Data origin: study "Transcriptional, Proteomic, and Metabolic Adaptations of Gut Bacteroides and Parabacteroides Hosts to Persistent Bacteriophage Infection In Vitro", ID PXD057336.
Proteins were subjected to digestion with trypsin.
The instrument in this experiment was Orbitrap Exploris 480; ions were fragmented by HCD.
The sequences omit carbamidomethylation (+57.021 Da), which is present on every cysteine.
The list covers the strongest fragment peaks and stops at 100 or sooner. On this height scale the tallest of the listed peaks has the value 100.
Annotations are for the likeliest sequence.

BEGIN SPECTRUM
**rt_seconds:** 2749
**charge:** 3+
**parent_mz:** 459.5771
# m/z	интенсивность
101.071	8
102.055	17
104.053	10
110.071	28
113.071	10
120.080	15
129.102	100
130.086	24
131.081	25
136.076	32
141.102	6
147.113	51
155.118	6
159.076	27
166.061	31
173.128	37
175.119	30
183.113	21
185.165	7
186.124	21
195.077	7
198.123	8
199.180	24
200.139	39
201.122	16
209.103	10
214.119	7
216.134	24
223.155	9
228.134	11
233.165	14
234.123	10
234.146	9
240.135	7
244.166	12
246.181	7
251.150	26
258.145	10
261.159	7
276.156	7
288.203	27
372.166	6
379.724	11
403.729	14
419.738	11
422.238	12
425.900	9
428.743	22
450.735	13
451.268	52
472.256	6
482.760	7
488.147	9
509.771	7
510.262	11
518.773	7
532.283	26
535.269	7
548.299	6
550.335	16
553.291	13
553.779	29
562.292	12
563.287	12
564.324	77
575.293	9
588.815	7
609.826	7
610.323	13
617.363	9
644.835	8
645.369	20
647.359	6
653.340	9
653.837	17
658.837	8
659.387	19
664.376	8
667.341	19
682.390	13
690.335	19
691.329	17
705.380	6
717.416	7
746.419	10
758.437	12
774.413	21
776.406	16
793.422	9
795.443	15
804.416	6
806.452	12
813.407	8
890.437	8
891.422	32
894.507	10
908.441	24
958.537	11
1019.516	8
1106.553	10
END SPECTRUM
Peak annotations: 175.119 y1, 288.203 y2, 451.268 y3, 550.335 y4, 664.376 y5, 793.422 y6, 908.441 y7, 518.773 y8++, 553.291 y9++, 609.826 y10++, 653.340 y11++, 159.076 b2, 647.359 y5-NH3, 776.406 y6-NH3, 890.437 y7-H2O, 891.422 y7-NH3, 1019.516 y8-NH3, 509.771 y8-H2O++, 510.262 y8-NH3++, 644.835 y11-NH3++, 131.081 a2, 244.166 a3, 102.055 imm(E), 136.076 imm(Y)
Peptide matches: {"ASLS[Dehydrated]KDENVYLR": "75%", "ASLSKD[Dehydrated]ENVYLR": "10%", "something unlisted": "15%"}
These differ only in where the modification sits.
Protein's organism: Bacteroides intestinalis; Observed mass: 1375.709 Da